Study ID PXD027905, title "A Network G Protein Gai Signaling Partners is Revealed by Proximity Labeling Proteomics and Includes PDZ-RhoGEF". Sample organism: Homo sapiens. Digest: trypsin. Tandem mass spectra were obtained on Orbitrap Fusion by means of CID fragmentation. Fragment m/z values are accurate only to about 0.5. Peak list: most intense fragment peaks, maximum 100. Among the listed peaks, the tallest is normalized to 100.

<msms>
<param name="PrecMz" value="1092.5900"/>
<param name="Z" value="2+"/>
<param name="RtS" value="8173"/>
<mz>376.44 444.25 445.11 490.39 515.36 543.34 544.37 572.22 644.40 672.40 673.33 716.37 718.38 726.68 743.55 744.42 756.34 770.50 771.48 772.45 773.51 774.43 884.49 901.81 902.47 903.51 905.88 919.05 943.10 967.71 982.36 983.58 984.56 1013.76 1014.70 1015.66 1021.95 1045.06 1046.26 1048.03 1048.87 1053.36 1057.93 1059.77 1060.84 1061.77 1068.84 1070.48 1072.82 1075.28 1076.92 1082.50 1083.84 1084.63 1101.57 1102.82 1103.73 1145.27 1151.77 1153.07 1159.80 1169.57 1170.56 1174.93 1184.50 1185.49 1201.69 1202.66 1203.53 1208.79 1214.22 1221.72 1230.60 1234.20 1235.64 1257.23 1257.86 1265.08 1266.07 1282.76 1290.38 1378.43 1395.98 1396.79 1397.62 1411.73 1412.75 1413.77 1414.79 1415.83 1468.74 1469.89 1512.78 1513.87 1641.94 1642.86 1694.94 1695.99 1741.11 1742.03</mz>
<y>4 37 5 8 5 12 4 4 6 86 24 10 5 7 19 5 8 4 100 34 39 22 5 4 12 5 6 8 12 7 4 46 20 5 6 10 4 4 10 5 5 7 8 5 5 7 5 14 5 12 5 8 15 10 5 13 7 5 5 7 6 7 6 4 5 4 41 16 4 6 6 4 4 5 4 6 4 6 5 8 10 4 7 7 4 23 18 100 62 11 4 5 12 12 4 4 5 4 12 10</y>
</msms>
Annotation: none made
Candidates, best first: no peptide assigned
Measured neutral mass: 2183.165 Da